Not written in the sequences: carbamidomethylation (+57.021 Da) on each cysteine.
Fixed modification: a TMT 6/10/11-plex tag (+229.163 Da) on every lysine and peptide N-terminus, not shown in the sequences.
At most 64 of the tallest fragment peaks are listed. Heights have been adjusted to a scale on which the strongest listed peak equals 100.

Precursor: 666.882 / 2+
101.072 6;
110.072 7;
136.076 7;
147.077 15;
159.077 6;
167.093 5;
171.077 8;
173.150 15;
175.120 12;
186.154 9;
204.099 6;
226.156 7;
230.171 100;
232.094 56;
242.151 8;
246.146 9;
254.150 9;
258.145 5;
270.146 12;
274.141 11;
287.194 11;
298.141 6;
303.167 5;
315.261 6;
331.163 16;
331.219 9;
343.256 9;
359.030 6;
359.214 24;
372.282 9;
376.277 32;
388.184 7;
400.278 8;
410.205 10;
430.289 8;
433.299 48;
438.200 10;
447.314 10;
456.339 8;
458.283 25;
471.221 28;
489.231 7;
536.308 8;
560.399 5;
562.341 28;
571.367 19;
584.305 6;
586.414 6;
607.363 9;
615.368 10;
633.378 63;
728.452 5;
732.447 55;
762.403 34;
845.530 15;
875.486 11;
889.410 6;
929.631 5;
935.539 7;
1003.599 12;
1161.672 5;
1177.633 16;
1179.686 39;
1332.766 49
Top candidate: EVLPECK (very likely)
Modifications: only the fixed ones | Molecular formula: C53[13C]8H103N11[15N]2O17S | Theoretical neutral mass: 1331.7525 Da | Cleavages seen: 5 of 6 | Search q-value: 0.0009 | Species: Cupriavidus necator | Precursor neutral mass: 1331.749 Da | Residues the ladder does not order: P4-E5
Explained peaks: 230.171 is cleaved tag | 331.219 is a1 | 359.214 is b1 | 376.277 is y1 | 430.289 is a2 | 458.283 is b2 | 536.308 is y2 | 571.367 is b3 | 762.403 is y4 | 875.486 is y5 | 1332.766 is parent

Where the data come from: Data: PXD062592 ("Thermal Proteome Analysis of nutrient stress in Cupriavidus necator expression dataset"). The analysed material came from Cupriavidus necator H16. Sample details: strain: H16; material: cells. Proteins were cut into peptides with trypsin. The mass spectrometer used for acquisition was Q Exactive. Fragment peaks have been charge-reduced to 1+ wherever their charge could be determined.